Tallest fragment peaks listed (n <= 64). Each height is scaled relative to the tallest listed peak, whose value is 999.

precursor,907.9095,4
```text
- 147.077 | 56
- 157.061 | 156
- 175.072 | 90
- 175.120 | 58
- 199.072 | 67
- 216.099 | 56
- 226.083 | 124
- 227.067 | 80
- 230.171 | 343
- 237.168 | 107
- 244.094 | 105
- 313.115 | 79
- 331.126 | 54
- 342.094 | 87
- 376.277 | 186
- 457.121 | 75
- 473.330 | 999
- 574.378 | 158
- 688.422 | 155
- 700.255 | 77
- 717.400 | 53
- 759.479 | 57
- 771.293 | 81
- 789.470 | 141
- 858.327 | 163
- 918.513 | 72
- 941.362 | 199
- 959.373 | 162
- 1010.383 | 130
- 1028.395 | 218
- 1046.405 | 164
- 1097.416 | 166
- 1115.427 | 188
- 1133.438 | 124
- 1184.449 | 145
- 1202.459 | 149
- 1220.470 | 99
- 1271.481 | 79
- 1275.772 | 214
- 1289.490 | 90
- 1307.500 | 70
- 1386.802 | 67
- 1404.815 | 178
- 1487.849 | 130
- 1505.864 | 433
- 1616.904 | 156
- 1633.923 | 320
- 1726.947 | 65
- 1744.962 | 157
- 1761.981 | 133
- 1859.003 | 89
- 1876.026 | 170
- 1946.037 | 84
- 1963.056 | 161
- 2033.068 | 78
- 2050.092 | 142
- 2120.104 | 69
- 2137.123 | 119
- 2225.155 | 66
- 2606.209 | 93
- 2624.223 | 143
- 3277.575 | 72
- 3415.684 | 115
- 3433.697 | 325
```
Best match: (ac)-S(ph)DDDSRASTSSSSSSSSNQQTEK(tmt)ETNTPK(tmt) (confidence 0.98)
Calculated monoisotopic mass: 3627.6063 Da
Intensity explained: 70%
Bond coverage: 15 of 28
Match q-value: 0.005
From protein: Ubiquitin-conjugating enzyme E2 E1 (UBE2E1, P51965)
Protein positions: 2-30
Taxon: Homo sapiens
Precursor neutral mass: 3627.609 Da
Order not fixed by the main ion series: S1-S14
Assignments: 147.077 SS-28 internal, 157.061 SS-18 internal, 175.072 SS internal, 216.099 TN internal, 227.067 b(2)-98, 230.171 whole tag, 237.168 y(2)^2, 342.094 b(3)-98, 376.277 y(1), 457.121 b(4)-98, 473.330 y(2), 574.378 y(3), 688.422 y(4), 700.255 b(6)-98, 717.400 TEK(tmt)E internal, 771.293 b(7)-98, 789.470 y(5), 858.327 b(8)-98, 918.513 y(6), 959.373 b(9)-98, 1046.405 b(10)-98, 1133.438 b(11)-98, 1220.470 b(12)-98, 1275.772 y(7), 1307.500 b(13)-98, 1386.802 y(8)-18, 1404.815 y(8), 1487.849 y(9)-18, 1505.864 y(9), 1616.904 y(10)-17, 1633.923 y(10), 1744.962 y(11)-17, 1761.981 y(11), 1859.003 y(12)-17, 1876.026 y(12), 1946.037 y(13)-17, 1963.056 y(13), 2033.068 y(14)-17, 2050.092 y(14), 2120.104 y(15)-17, 2137.123 y(15)

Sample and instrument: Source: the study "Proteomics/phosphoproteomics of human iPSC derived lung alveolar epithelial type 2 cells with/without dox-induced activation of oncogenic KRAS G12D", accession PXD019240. Sample organism: Homo sapiens. Conditions of this sample: strain: iPSC line with NKX2-1 GFP and SFTPC tdTomato reporters; material: iPSC-derived alveolar epithelial type 2 cells; genotype: doxycycline-inducible KRAS G12D in AAVS1; extract: phosphopeptide enrichment; tmt mix: doxycycline vs vehicle. Enzyme: trypsin. MS used: Q Exactive HF-X. The software merged each recognised isotope cluster into one peak at charge 1.